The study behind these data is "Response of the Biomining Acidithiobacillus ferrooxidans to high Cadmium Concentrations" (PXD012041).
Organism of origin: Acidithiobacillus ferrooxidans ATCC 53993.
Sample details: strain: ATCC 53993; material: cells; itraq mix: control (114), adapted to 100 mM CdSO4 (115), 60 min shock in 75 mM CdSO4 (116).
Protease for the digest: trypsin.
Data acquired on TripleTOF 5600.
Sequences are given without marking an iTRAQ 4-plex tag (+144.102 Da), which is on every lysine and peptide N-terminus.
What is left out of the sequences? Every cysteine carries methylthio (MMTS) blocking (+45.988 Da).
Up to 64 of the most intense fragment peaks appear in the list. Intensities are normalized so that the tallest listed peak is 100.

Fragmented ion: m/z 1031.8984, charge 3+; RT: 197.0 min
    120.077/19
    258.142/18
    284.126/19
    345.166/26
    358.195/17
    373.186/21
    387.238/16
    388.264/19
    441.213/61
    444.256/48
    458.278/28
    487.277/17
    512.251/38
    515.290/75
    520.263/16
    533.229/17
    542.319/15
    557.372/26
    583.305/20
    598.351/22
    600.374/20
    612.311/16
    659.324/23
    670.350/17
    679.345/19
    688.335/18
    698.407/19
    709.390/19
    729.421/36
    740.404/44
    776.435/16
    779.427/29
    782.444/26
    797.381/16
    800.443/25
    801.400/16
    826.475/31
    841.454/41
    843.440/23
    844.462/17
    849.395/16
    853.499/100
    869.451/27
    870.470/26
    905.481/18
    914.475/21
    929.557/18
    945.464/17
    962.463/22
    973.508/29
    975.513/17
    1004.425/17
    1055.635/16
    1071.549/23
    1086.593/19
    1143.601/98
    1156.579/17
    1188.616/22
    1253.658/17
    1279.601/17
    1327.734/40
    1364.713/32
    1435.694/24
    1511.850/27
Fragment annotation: b3 (444.256), b4 (515.290), y5 (557.372), y7 (729.421), b6 (740.404), y8 (844.462), b7 (853.499), y9 (973.508), y10 (1086.593), y11 (1143.601), y13 (1327.734), b12 (1364.713), y15 (1511.850)
First choice: EVAAPQLPEVDAAFALALGIEDGDVAVLR
P(correct): 90%
Competing matches: none
Mods: only the fixed ones | Mass error: +7.0 ppm | Share of listed intensity explained: 35% | Bonds covered: 13 of 28 | Protein: Trigger factor (tig, A0A179B7A1) | Position in protein: 245-273